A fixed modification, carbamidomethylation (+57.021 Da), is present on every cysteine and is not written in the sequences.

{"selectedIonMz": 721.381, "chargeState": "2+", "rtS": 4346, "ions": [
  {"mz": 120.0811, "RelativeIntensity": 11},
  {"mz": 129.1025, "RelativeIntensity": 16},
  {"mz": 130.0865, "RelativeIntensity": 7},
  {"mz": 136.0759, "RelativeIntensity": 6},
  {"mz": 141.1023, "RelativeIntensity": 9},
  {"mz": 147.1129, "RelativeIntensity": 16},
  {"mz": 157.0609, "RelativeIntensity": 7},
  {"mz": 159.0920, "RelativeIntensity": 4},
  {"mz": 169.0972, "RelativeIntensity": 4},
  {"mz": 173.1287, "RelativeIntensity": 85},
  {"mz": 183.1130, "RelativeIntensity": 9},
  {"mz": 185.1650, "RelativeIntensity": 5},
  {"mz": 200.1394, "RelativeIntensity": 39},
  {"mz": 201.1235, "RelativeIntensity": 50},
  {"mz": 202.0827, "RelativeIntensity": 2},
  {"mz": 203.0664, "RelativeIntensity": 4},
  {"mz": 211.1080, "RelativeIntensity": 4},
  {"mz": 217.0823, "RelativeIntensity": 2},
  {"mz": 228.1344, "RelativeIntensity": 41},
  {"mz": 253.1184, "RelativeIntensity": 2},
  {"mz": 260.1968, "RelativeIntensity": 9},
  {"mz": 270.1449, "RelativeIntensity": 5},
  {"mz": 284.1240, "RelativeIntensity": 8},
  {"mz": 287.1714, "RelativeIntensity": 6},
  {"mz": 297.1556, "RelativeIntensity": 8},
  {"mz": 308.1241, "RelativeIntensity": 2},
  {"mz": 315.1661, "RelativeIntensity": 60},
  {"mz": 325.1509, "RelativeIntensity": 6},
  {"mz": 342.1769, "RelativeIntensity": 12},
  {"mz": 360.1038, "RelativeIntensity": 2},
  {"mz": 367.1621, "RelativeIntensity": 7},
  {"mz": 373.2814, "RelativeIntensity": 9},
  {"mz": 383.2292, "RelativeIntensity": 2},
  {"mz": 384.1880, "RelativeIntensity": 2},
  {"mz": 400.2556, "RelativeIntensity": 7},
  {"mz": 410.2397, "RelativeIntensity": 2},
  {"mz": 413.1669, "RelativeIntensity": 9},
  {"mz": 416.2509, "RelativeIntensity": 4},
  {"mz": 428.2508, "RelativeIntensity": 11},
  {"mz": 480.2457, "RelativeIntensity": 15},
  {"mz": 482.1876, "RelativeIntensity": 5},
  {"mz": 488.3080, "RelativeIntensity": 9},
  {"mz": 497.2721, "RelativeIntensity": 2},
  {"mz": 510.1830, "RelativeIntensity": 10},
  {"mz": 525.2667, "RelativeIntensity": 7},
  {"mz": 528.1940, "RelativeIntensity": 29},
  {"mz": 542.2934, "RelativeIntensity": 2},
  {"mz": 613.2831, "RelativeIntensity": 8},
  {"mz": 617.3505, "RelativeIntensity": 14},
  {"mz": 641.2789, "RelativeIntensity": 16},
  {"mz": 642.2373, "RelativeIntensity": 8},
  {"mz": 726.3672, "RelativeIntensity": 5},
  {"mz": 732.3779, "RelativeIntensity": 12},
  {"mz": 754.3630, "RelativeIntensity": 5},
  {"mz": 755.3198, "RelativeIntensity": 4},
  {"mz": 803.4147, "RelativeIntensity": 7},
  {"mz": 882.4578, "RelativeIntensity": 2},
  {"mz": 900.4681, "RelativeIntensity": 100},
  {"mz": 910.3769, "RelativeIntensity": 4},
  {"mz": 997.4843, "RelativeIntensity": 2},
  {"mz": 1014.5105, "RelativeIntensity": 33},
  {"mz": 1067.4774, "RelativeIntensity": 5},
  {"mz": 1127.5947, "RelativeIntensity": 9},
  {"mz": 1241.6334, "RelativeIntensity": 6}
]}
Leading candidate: SLNLNPADEDILK
Est. probability: 99%
Alternative assignments: none found
PTMs: none
Chemical formula: C62H104N16O23
Calculated monoisotopic mass: 1440.7460 Da
Matched intensity: 82%
Bond coverage: 11 of 12
Observed mass: 1440.747 Da
Order not fixed by the main ion series: S1-L2
Ions assigned: 900.4681 -> y8; 173.1287 -> a2; 315.1661 -> b3; 201.1235 -> b2; 228.1344 -> int. LN; 200.1394 -> int. LN-CO; 1014.5105 -> y9; 528.1940 -> int. PADED; 129.1025 -> y1-H2O; 147.1129 -> y1; 641.2789 -> int. PADEDI; 617.3505 -> y5; 732.3779 -> y6; 342.1769 -> int. NLN; 428.2508 -> b4; 183.1130 -> b2-H2O; 413.1669 -> int. PADE; 260.1968 -> y2; 1127.5947 -> y10; 373.2814 -> y3; 488.3080 -> y4; 141.1023 -> int. PA-CO; 297.1556 -> b3-H2O; 284.1240 -> int. PAD; 400.2556 -> a4; 803.4147 -> y7; 130.0865 -> y1-NH3; 525.2667 -> b5-NH3; 1241.6334 -> y11; 287.1714 -> a3; 169.0972 -> int. PA; 997.4843 -> y9-NH3; 360.1038 -> int. DED; 410.2397 -> b4-H2O; 882.4578 -> y8-H2O; 542.2934 -> b5

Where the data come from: Digestion: trypsin. Analysis was carried out on Q Exactive.